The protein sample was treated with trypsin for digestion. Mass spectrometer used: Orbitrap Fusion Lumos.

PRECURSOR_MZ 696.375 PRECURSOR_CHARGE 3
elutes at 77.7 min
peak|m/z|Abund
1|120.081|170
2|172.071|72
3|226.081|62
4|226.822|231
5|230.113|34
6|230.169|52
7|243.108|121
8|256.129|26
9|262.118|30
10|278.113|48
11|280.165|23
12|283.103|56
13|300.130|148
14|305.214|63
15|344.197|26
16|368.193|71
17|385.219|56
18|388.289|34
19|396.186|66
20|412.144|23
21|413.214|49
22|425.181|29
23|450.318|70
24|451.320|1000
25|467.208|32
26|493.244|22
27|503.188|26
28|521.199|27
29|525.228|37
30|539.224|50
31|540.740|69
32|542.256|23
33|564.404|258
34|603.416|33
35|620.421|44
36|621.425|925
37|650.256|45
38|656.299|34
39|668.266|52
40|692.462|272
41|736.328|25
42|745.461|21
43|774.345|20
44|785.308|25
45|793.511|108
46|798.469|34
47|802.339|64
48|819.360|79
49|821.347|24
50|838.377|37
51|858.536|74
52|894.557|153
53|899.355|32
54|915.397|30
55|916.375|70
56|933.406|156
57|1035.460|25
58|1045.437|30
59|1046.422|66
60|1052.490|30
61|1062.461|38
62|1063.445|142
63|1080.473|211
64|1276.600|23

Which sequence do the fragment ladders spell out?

The precursor ion at m/z 696.375 carries charge 3+, so its neutral mass is 2086.103 Da.

Take water plus a proton (19.018) as the start and read the y series from the C-terminus:
y1 451.320: +432.302 = K(+304.21)
y2 564.404: +113.084 = L/I
y3 621.425: +57.021 = G
y4 692.462: +71.037 = A
y5 793.511: +101.049 = T
y6 894.557: +101.046 = T
Last y -> MH+ (whole peptide): 1192.55 = an open gap

b series, reading in from the N-terminus, initial value a proton (1.007):
b2 172.071: +171.064 = possibly G + N
b3 243.108: +71.037 = A
b4 300.130: +57.022 = G
b5 413.214: +113.084 = L/I
b6 542.256: +129.042 = E
b7 656.299: +114.043 = N
b8 819.360: +163.061 = Y
b9 933.406: +114.046 = N
b10 1080.473: +147.067 = F

Given the precursor mass, the b ion at 1080.473 and the y ion at 894.557 break bonds that are 113.09 apart: L/I

Sequence with mass gaps: [gap 171.064]AGLENYNFLTTAGLK(+304.21). Each L may be isoleucine.

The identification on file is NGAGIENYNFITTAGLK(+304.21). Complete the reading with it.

NG accounts for the 171.064 gap (calc. 171.064).
The peptide's calculated mass is 2086.102 Da.

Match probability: 0.99
Identified fragments:
m/z 120.081: imm. F
m/z 172.071: b2
m/z 226.081: b3-NH3
m/z 230.113: internal-TAG
m/z 243.108: b3
m/z 262.118: internal-NF
m/z 278.113: internal-NY
m/z 283.103: b4-NH3
m/z 300.130: b4
m/z 305.214: whole tag
m/z 385.219: a5
m/z 396.186: b5-NH3
m/z 413.214: b5
m/z 425.181: internal-YNF
m/z 451.320: y1
m/z 521.199: internal-ENYN
m/z 525.228: b6-NH3
m/z 539.224: internal-NYNF
m/z 542.256: b6
m/z 564.404: y2
m/z 603.416: y3-H2O
m/z 621.425: y3
m/z 656.299: b7
m/z 692.462: y4
m/z 793.511: y5
m/z 802.339: b8-NH3
m/z 819.360: b8
m/z 894.557: y6
m/z 915.397: b9-H2O
m/z 916.375: b9-NH3
m/z 933.406: b9
m/z 1062.461: b10-H2O
m/z 1063.445: b10-NH3
m/z 1080.473: b10
m/z 1276.600: b12-H2O